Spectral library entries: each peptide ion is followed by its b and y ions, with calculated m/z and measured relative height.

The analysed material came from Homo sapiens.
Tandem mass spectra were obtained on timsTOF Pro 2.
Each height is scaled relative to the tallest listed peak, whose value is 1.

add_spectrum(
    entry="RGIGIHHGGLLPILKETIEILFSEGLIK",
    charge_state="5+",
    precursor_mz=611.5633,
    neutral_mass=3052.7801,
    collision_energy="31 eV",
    MZ=[373.28, 556.33, 559.34, 604.85, 634.38, 646.38, 661.40, 717.94, 781.99, 793.45, 810.47, 846.51, 906.53, 1019.61],
    int=[0.69, 0.71, 0.38, 1.00, 0.43, 0.56, 0.78, 0.78, 0.61, 0.82, 0.54, 0.48, 0.48, 0.12],
    annotation=["y3", "b11 2+", "y5", "b12 2+", "b6", "y6", "b13 2+", "b14 2+", "b15 2+", "y7", "y14 2+", "b16 2+", "y8", "y9"]
)

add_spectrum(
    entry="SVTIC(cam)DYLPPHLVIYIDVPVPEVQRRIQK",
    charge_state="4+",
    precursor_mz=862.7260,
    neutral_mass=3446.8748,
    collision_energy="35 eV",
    MZ=[288.16, 401.24, 528.82, 561.27, 675.40, 676.30, 724.94, 748.38, 782.45, 804.93, 839.36, 920.53, 952.44, 977.07, 1026.60, 1050.05, 1196.63],
    int=[0.38, 0.67, 0.68, 0.43, 0.59, 0.92, 0.81, 0.57, 1.00, 0.53, 0.61, 0.38, 0.61, 0.66, 0.53, 0.65, 0.61],
    annotation=["b3", "b4", "y8 2+", "b5", "y11 2+", "b6", "y12 2+", "b13 2+", "y13 2+", "b14 2+", "b7", "y15 2+", "b8", "y16 2+", "y17 2+", "b18 2+", "b21 2+"]
)

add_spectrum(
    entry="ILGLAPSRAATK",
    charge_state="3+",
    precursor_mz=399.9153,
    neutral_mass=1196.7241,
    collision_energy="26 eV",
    MZ=[284.20, 365.71, 401.23, 457.77, 542.83, 633.37, 730.42, 801.46, 971.56],
    int=[0.47, 1.00, 0.66, 0.62, 0.72, 0.34, 0.89, 0.75, 0.29],
    annotation=["b3", "y7 2+", "y8 2+", "y9 2+", "y11 2+", "y6", "y7", "y8", "y10"]
)

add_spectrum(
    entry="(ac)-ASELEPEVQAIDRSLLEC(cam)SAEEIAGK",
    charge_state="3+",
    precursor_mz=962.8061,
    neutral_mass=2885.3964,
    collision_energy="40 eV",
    MZ=[201.09, 275.17, 330.13, 388.26, 443.21, 547.25, 572.26, 646.34, 660.33, 669.31, 717.38, 740.87, 781.90, 784.38, 804.41, 839.41, 840.93, 897.47, 931.47, 961.99, 964.44, 995.50, 1042.00, 1045.03, 1093.48, 1109.55, 1121.04, 1158.08, 1206.57, 1209.60, 1222.60, 1279.14, 1319.65, 1343.67, 1567.76],
    int=[0.30, 0.23, 0.69, 0.25, 0.72, 0.23, 1.00, 0.26, 0.24, 0.16, 0.22, 0.37, 0.39, 0.23, 0.15, 0.36, 0.24, 0.12, 0.23, 0.14, 0.23, 0.38, 0.23, 0.21, 0.05, 0.24, 0.24, 0.79, 0.24, 0.16, 0.17, 0.31, 0.12, 0.24, 0.07],
    annotation=["b2", "y3", "b3", "y4", "b4", "y10 2+", "b5", "y6", "y12 2+", "b6", "y7", "b13 2+", "y14 2+", "b14 2+", "y8", "y15 2+", "b15 2+", "b16 2+", "y17 2+", "b17 2+", "y9", "y18 2+", "b18 2+", "y19 2+", "y10", "y20 2+", "b20 2+", "y21 2+", "y11", "b11", "y22 2+", "y23 2+", "y12", "y24 2+", "b14"]
)

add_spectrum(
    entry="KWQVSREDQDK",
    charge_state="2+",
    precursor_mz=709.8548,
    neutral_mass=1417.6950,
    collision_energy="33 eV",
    MZ=[390.20, 877.40, 1029.51, 1104.53, 1290.61],
    int=[0.79, 0.74, 0.69, 1.00, 0.19],
    annotation=["y3", "y7", "b8", "y9", "y10"]
)

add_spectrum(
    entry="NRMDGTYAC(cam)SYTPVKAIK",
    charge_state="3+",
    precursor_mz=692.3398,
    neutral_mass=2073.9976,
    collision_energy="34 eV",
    MZ=[260.20, 331.23, 378.75, 419.68, 455.20, 460.28, 503.80, 517.22, 535.21, 558.40, 574.24, 583.82, 619.33, 655.45, 675.29, 710.78, 751.39, 756.50, 808.85, 837.41, 838.35, 908.41, 909.39, 919.56, 964.95, 1006.59, 1069.42, 1156.45, 1166.62, 1237.66, 1319.51, 1420.56],
    int=[0.53, 0.49, 0.52, 0.75, 0.62, 0.67, 0.44, 0.42, 0.33, 0.41, 0.46, 0.85, 0.51, 0.30, 0.88, 0.60, 0.52, 0.85, 1.00, 0.48, 0.56, 0.73, 0.49, 0.43, 0.87, 0.54, 0.40, 0.43, 0.24, 0.28, 0.31, 0.43],
    annotation=["y2", "y3", "y7 2+", "b7 2+", "b8 2+", "y8 2+", "y9 2+", "b4", "b9 2+", "y5", "b5", "y10 2+", "y11 2+", "y6", "b6", "b12 2+", "y13 2+", "y7", "b14 2+", "y15 2+", "b7", "b16 2+", "b8", "y8", "b17 2+", "y9", "b9", "b10", "y10", "y11", "b11", "b12"]
)

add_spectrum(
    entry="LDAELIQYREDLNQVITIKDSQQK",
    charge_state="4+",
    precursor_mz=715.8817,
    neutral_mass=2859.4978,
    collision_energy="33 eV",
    MZ=[229.12, 429.20, 542.28, 580.34, 605.29, 701.39, 730.38, 846.47, 947.52, 1060.60],
    int=[0.47, 0.61, 0.50, 0.86, 0.37, 0.07, 1.00, 0.46, 0.40, 0.24],
    annotation=["b2", "b4", "b5", "y10 2+", "y5", "y12 2+", "b12 2+", "y7", "y8", "y9"]
)

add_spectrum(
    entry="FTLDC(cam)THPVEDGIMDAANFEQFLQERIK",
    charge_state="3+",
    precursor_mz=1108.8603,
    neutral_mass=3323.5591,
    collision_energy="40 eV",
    MZ=[637.27, 673.40, 797.42, 854.94, 875.37, 901.89, 920.46, 1005.51, 1061.61, 1225.60, 1315.56],
    int=[0.52, 0.71, 0.72, 0.74, 0.79, 0.60, 0.40, 0.52, 0.84, 1.00, 0.32],
    annotation=["b5", "y5", "y13 2+", "y14 2+", "b7", "b16 2+", "y15 2+", "y17 2+", "y8", "y21 2+", "b11"]
)

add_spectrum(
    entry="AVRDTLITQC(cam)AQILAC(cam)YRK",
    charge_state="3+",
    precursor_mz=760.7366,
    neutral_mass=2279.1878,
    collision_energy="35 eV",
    MZ=[405.72, 435.76, 442.24, 466.28, 499.79, 526.29, 579.80, 615.32, 626.31, 641.82, 656.37, 679.35, 697.35, 705.85, 735.89, 756.38, 769.46, 810.43, 812.92, 827.95, 870.50, 907.97, 919.98, 923.51, 998.56, 1051.57, 1067.55, 1122.61, 1158.59, 1282.64, 1357.69, 1410.70],
    int=[0.24, 0.82, 0.44, 0.83, 0.38, 0.59, 0.66, 0.71, 0.74, 0.84, 0.66, 0.65, 0.56, 0.48, 1.00, 0.65, 0.41, 0.34, 0.07, 0.29, 0.70, 0.62, 0.46, 0.76, 0.41, 0.50, 0.60, 0.59, 0.72, 0.45, 0.30, 0.14],
    annotation=["y6 2+", "b8 2+", "b4", "y3", "b9 2+", "y8 2+", "b10 2+", "b11 2+", "y4", "y10 2+", "b6", "b12 2+", "y5", "y11 2+", "b13 2+", "y12 2+", "b7", "y6", "y13 2+", "b15 2+", "b8", "b16 2+", "y15 2+", "y7", "b9", "y8", "b18 2+", "y9", "b10", "y10", "b12", "y11"]
)

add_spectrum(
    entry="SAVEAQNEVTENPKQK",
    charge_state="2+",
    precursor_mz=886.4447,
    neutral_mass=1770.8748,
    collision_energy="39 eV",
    MZ=[500.32, 586.28, 614.36, 829.37, 844.45, 928.44, 943.52, 1186.61, 1272.57, 1314.66, 1385.70],
    int=[0.89, 0.97, 0.65, 0.67, 1.00, 0.97, 0.88, 0.27, 0.79, 0.62, 0.49],
    annotation=["y4", "b6", "y5", "b8", "y7", "b9", "y8", "y10", "b12", "y11", "y12"]
)

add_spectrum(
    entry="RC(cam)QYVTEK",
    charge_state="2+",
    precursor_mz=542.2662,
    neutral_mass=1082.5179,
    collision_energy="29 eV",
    MZ=[276.16, 317.14, 377.20, 445.20, 608.26, 639.33, 707.33, 808.38, 937.42],
    int=[0.80, 0.61, 0.71, 0.19, 0.35, 0.34, 1.00, 0.81, 0.42],
    annotation=["y2", "b2", "y3", "b3", "b4", "y5", "b5", "b6", "b7"]
)

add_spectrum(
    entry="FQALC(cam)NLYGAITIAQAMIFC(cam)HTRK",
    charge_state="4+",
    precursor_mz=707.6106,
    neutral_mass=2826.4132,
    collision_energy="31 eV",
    MZ=[276.13, 347.17, 424.71, 460.26, 541.32, 646.32, 681.84, 734.33, 738.38, 788.91, 845.45, 847.41, 848.42, 880.97, 909.48, 991.01, 1010.48, 1067.50, 1092.54, 1138.54, 1163.58, 1291.64, 1362.68],
    int=[0.48, 0.53, 0.49, 0.44, 0.15, 0.47, 1.00, 0.82, 0.44, 0.98, 0.35, 0.27, 0.43, 0.62, 0.67, 0.65, 0.19, 0.37, 0.29, 0.33, 0.28, 0.33, 0.06],
    annotation=["b2", "b3", "y6 2+", "b4", "y4", "y10 2+", "y11 2+", "b6", "y12 2+", "y13 2+", "y14 2+", "b7", "y6", "y15 2+", "y16 2+", "y17 2+", "b8", "b9", "y8", "b10", "y9", "y10", "y11"]
)

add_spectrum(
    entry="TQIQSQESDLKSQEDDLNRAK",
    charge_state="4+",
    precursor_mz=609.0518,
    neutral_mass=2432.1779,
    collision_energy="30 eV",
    MZ=[230.11, 301.19, 343.20, 471.26, 488.29, 558.29, 588.29, 601.38, 629.82, 652.33, 686.35, 708.88, 766.39, 809.91, 815.39, 831.43, 874.43, 938.46, 960.47, 973.45, 981.97, 1030.47, 1046.00, 1175.57],
    int=[0.68, 0.23, 0.28, 0.59, 0.53, 0.33, 0.90, 0.32, 0.65, 0.87, 0.22, 0.26, 1.00, 0.29, 0.41, 0.24, 0.51, 0.35, 0.67, 0.30, 0.46, 0.26, 0.45, 0.15],
    annotation=["b2", "y5 2+", "b3", "b4", "y4", "b5", "y10 2+", "y5", "b11 2+", "y11 2+", "b6", "y12 2+", "y13 2+", "y14 2+", "b7", "y7", "y15 2+", "y16 2+", "y8", "b17 2+", "y17 2+", "b18 2+", "y18 2+", "y10"]
)